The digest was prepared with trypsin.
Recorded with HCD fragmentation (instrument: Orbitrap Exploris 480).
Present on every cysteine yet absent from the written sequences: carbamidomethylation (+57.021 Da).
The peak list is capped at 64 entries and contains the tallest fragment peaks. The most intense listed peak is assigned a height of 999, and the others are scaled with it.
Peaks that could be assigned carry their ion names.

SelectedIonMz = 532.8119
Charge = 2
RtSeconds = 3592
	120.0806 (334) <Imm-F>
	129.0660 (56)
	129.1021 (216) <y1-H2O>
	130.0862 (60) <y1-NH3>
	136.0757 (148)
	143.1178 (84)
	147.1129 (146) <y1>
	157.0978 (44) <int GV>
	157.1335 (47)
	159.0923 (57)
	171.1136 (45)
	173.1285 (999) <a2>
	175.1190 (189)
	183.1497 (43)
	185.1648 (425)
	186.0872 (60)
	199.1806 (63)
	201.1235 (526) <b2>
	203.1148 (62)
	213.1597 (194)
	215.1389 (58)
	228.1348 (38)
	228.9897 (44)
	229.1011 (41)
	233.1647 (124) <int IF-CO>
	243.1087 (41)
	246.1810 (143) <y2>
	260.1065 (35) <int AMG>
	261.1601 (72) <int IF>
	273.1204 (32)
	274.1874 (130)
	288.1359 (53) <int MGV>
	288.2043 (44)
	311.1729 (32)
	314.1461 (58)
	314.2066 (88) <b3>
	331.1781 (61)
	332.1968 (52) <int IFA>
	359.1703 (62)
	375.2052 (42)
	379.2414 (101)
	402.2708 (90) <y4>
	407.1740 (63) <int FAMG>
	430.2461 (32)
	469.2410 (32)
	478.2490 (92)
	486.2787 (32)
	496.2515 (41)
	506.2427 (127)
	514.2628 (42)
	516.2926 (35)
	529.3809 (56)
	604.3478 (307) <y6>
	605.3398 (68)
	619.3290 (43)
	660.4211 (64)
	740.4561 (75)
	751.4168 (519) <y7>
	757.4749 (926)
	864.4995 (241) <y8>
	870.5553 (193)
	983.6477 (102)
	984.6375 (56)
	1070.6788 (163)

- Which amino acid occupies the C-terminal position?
  Lysine, written K.

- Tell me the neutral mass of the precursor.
  1063.609 Da; that is (m/z − 1.00728) times 2.

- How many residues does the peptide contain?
  Residues: 10.

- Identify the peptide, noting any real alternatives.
  SLIFAMGVVK
Posterior probability: 0.99
Further peaks fit a co-eluting peptide: VLAGGQSLIPMLKLR (3+, m/z 532.66): 175.12 (y1), 213.16 (b2), 288.20 (y2), 529.38 (y4), 660.42 (y5), 757.47 (y6), 870.56 (y7), 983.65 (y8), 1070.68 (y9)